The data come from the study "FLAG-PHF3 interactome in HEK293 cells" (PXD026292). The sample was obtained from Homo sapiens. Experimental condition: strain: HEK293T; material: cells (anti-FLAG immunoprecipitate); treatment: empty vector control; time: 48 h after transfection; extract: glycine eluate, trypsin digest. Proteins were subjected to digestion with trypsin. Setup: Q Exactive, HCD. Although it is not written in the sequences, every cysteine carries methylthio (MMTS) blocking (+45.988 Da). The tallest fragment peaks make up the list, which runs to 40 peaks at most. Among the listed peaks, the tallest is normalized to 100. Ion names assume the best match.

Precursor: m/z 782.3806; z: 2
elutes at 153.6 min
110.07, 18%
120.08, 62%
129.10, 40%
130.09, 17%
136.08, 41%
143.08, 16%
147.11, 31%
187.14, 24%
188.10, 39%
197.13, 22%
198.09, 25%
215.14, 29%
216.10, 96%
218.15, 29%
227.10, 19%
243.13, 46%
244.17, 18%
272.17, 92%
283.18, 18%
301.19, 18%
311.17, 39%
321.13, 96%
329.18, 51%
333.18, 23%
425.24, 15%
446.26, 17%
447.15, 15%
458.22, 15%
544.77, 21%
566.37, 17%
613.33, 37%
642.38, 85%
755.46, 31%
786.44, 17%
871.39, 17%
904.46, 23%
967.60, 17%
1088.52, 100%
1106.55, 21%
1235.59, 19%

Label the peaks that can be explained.
147.11: y1
218.15: y2
333.18: y3
446.26: y4
642.38: y6
755.46: y7
904.46: y8
1106.55: y9
1235.59: y10
216.10: b2
329.18: b3
458.22: b4
129.10: y1-H2O
130.09: y1-NH3
1088.52: y9-H2O
544.77: y9-H2O^2+
198.09: b2-H2O
311.17: b3-H2O
188.10: a2
301.19: a3
187.14: int TL-CO
197.13: int PV
215.14: int TL
243.13: int LE
425.24: int PVID

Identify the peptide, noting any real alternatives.
NTLEW(ox)CLPVIDAK - 0.90

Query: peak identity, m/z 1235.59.
The m/z 1235.59 peak is y10, meaning the last 10 residues (EWCLPVIDAK), charge 1+.